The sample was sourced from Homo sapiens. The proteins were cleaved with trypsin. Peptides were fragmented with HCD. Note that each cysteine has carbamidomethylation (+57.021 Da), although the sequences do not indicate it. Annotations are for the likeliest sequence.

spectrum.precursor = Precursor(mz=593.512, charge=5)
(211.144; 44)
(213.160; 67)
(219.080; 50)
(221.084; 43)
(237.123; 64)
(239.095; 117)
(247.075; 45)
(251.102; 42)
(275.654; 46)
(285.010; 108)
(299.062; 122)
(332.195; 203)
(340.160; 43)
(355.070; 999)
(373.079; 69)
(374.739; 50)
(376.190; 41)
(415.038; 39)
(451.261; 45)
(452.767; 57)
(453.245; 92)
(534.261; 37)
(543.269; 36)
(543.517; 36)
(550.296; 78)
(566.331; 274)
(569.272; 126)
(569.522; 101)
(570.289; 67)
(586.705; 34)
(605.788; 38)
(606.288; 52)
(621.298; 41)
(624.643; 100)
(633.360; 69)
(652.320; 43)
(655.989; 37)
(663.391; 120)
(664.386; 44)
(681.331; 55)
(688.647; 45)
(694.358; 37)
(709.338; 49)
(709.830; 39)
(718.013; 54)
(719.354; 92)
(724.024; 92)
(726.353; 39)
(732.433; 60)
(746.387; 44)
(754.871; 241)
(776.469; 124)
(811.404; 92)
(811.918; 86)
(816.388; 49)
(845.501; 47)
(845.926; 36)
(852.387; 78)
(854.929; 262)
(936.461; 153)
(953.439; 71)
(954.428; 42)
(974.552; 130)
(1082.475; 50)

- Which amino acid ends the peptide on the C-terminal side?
  Lysine, i.e. K.

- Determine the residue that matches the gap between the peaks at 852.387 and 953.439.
  Here the gap is 101.052, a match for threonine (T) with its residue mass of 101.048.

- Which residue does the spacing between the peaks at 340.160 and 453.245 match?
  The residue matching the gap of 113.085 is leucine or isoleucine (L/I), residue mass 113.084.

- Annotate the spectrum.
  534.261 y(4)
621.298 y(5) +S
852.387 y(8) +GSS
953.439 y(9) +T
1082.475 y(10) +E
605.788 y(11)++ +K
719.354 y(13)++ +NI
754.871 y(14)++ +A
811.404 y(15)++ +L
854.929 y(16)++ +S
570.289 y(16)+++
936.461 y(17)++ +Y
624.643 y(17)+++
340.160 b(3) +TTH
453.245 b(4) +L
566.331 b(5) +L
663.391 b(6) +P
332.195 b(6)++
776.469 b(7) +I
452.767 b(8)++ +Q
845.926 y(16)-H2O++
211.144 int LP
251.102 int YS
606.288 y(11)++ iso1

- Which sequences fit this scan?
  TTHLLPIQSTYSLANIKETGSSSSYHK
Posterior probability: 0.99
Competing matches: none

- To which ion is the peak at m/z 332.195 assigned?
  The ion b(6)++ gives the peak at m/z 332.195; it corresponds to the first 6 residues (TTHLLP), charge 2+.

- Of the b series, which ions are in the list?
  b3, b4, b5, b6, b7 and b8.